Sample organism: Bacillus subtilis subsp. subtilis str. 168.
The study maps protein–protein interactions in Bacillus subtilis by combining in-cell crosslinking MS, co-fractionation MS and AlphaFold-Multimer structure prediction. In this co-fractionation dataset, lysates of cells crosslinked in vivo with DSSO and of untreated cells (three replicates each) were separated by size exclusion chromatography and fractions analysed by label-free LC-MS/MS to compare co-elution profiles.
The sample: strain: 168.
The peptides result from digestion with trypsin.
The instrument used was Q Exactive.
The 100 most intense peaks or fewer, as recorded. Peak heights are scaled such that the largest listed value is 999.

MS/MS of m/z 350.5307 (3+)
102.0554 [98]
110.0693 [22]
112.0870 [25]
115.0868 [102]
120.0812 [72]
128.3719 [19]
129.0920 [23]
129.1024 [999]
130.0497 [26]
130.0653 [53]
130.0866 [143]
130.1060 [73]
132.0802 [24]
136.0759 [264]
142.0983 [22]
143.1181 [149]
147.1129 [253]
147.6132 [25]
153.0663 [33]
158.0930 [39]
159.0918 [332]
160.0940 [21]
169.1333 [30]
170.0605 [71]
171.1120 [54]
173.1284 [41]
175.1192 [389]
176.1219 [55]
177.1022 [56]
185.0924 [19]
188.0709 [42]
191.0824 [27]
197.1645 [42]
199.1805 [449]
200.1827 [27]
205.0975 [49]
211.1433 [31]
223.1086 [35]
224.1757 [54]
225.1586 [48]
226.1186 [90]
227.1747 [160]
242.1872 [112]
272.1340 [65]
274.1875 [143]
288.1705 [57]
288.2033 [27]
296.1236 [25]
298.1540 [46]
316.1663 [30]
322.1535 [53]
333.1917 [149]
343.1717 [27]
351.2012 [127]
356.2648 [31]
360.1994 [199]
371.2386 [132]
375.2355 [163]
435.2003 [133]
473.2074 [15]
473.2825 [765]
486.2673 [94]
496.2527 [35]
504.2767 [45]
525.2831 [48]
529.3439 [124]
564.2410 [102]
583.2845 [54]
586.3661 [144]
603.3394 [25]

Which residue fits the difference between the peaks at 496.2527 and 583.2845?
Spacing 87.0318 -> serine (S), residue mass 87.0320.

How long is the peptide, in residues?
Residue count: 8.

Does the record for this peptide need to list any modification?
No modifications to list.

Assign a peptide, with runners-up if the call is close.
{"KLPQSYWK": "99%"}

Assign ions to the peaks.
y1-H2O = 129.1024, y1-NH3 = 130.0866, Imm-Y = 136.0759, y1 = 147.1129, Imm-W = 159.0918, Imm-W M+1 = 160.0940, b2-H2O = 224.1757, b2-NH3 = 225.1586, b2 = 242.1872, y2-NH3 = 316.1663, y2 = 333.1917, y3 = 496.2527, y4 = 583.2845

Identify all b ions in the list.
b2.

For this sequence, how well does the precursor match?
Error in ppm: -0.3 (calculated m/z 350.5308).